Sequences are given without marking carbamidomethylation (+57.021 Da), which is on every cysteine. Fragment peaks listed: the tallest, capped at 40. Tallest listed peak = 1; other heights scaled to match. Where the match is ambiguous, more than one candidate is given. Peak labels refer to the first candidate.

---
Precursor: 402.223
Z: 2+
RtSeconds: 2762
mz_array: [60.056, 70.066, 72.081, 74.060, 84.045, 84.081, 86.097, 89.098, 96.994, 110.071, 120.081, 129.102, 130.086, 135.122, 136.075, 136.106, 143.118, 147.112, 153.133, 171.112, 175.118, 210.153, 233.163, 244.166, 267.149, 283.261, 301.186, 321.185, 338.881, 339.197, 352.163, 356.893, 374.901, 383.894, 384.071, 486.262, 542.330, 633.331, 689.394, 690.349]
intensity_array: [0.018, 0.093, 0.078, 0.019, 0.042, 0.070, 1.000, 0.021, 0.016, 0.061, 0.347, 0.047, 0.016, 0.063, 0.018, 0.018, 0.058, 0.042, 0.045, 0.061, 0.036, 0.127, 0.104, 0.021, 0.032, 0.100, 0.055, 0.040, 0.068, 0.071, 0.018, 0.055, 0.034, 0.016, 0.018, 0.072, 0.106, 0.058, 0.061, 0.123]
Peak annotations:
- y1+ +K[Label:13C(6)], 153.13
- y2+ +G, 210.15
- y3+ +E, 339.20
- y4+ +F, 486.26
- y5+ +F, 633.33
- y6+ +G, 690.35
- b2+ +LG, 171.11
- y1-H2O+, 135.12
- y1-NH3+, 136.11
- y3-H2O+, 321.19
- a2+, 143.12
- internal GFF, 352.16
- immonium E-H2O, 84.05
- immonium L/I, 86.10
- immonium F, 120.08
Shortlist:
* LGFFEGK[Label:13C(6)] - 99%
Mods: a heavy SILAC label on K7
Molecular formula: C33[13C]6H56N8O10
Order not fixed by the main ion series: none

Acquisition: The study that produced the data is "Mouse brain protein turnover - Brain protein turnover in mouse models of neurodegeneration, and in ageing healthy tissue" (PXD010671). Biological source: Mus musculus. The sample: medium: heavy lysine (13C6-lysine) diet. Cleavage enzyme: trypsin. Setup: Q Exactive, HCD.